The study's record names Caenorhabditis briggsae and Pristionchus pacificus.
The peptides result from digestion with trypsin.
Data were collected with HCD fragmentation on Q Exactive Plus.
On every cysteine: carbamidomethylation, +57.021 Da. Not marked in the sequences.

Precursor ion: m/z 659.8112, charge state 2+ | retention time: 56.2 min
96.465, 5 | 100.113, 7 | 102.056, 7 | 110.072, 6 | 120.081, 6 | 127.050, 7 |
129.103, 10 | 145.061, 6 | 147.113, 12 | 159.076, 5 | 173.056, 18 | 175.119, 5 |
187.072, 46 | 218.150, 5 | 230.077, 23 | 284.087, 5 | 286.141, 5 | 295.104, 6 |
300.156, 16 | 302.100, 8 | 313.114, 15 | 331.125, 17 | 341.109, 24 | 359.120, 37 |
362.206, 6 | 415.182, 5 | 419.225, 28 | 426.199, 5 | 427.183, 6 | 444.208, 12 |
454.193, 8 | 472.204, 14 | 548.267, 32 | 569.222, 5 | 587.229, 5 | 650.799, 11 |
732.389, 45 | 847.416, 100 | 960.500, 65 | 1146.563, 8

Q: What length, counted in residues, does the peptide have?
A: 14 amino acid residues.

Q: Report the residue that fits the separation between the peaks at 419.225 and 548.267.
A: Measured gap 129.042 versus residue mass 129.043: a match to glutamate (E).

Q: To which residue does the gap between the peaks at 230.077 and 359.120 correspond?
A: The residue matching the gap of 129.043 is glutamate (E), residue mass 129.043.

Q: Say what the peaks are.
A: 147.113 = y1 +K; 218.150 = y2 +A; 362.206 = y4 +GS; 419.225 = y5 +G; 548.267 = y6 +E; 732.389 = y8 +AL; 847.416 = y9 +D; 960.500 = y10 +L; 1146.563 = y12 +GE; 173.056 = b2 +GD; 230.077 = b3 +G; 359.120 = b4 +E; 472.204 = b5 +L; 587.229 = b6 +D; 129.103 = y1-H2O; 341.109 = b4-H2O; 454.193 = b5-H2O; 569.222 = b6-H2O; 145.061 = a2; 331.125 = a4; 444.208 = a5; 650.799 = prec-H2O(2+); 159.076 = SA internal; 187.072 = GE internal; 284.087 = DGE-H2O internal; 300.156 = GEL internal; 302.100 = DGE internal; 415.182 = DGEL internal; 102.056 = E immonium

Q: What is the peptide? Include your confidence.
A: GDGELDALEGGSAK
Match probability: 0.99

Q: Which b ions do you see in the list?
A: b2, b3, b4, b5 and b6.